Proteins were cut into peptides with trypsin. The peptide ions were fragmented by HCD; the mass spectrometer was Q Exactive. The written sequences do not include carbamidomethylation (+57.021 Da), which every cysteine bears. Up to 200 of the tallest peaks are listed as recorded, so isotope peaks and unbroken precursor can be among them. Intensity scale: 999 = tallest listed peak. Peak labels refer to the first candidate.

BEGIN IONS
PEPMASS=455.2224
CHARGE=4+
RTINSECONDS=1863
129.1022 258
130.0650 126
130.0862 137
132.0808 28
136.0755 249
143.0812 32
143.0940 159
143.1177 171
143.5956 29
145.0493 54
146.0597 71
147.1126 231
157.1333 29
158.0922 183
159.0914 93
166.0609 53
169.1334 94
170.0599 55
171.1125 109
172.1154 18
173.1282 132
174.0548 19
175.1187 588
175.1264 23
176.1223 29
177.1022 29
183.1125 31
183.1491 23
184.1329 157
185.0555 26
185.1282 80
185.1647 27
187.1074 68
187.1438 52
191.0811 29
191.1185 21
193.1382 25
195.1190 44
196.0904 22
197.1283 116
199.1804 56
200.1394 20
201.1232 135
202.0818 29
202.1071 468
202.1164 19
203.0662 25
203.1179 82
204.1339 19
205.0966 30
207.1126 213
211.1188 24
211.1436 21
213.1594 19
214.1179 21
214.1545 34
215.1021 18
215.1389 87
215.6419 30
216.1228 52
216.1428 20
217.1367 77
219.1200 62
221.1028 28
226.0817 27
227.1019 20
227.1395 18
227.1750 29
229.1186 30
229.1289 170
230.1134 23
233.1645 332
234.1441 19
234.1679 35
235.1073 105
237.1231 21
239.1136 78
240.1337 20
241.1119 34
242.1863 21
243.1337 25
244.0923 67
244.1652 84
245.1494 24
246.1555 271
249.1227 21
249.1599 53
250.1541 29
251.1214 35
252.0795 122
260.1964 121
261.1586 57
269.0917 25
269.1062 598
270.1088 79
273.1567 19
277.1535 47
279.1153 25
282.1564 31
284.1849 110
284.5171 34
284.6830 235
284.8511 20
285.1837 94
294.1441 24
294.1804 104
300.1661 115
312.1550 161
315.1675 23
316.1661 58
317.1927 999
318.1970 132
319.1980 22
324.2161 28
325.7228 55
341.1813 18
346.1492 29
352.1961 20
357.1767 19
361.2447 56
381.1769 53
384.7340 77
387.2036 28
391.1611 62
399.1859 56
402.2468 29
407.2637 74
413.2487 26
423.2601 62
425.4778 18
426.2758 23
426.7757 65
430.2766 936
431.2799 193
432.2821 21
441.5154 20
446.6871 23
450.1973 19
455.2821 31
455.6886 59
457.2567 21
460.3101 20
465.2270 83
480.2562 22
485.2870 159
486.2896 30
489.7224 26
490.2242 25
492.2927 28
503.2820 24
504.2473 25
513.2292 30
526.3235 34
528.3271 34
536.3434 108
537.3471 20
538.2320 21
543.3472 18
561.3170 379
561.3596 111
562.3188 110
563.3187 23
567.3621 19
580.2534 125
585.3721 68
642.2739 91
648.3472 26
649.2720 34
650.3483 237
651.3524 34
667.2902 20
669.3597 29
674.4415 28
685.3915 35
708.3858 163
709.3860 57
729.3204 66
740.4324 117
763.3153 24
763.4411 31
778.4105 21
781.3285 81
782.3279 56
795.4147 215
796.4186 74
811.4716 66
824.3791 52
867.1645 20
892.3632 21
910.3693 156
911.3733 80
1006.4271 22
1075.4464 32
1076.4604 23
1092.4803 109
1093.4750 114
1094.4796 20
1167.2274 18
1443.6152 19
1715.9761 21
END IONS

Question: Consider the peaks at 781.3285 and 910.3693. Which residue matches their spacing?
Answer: Taking the difference yields 129.0408, in agreement with glutamate (E), residue mass 129.0426.

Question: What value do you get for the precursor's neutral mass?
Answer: Neutral mass: 1816.860 Da; formula: (m/z − 1.00728) × 4.

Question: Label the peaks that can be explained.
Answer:
  143.0812 int AA
  157.1333 int LA-CO
  158.0922 y1-NH3
  169.1334 int PV-CO
  173.1282 int LS-CO
  175.1187 y1
  176.1223 y1 13C
  183.1125 int LS-H2O
  185.0555 int DS-H2O
  185.1282 int LA
  187.1074 int VD-CO
  197.1283 int PV
  201.1232 int LS
  202.0818 int SN
  203.0662 int DS
  207.1126 int SF-CO
  215.1021 int VD
  215.1389 int EL-CO
  216.1428 int EL-CO 13C
  226.0817 int NE-H2O
  229.1289 y2-NH3
  235.1073 int SF
  241.1119 a2
  243.1337 int EL
  244.0923 int NE
  246.1555 y2
  251.1214 int FM-CO
  269.1062 b2
  270.1088 b2 13C
  279.1153 int FM
  300.1661 y3-NH3
  312.1550 int PVD
  316.1661 int MLA
  317.1927 y3
  318.1970 y3 13C
  319.1980 y3 13C2
  357.1767 int NEL
  387.2036 int MLAA
  399.1859 int PVDS
  413.2487 y4-NH3
  430.2766 y4
  431.2799 y4 13C
  432.2821 y4 13C2
  446.6871 b8-H2O 2+
  465.2270 b4
  513.2292 int PVDSN
  561.3170 y5
  562.3188 y5 13C
  563.3187 y5 13C2
  580.2534 b5
  642.2739 int PVDSNE
  649.2720 b6-H2O
  667.2902 b6
  708.3858 y6
  709.3860 y6 13C
  763.3153 b7-H2O
  781.3285 b7
  782.3279 b7 13C
  795.4147 y7
  796.4186 y7 13C
  892.3632 b8-H2O
  910.3693 b8
  911.3733 b8 13C
  1006.4271 b9-NH3
  1092.4803 b10-H2O
  1093.4750 b10-H2O 13C
  1094.4796 b10-H2O 13C2

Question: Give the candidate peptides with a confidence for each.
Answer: MHPVDSNELSFMLAAR 99%

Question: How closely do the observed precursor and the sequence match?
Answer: The error is +0.3 ppm, given a calculated m/z of 455.2223.

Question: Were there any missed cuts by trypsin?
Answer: It has none.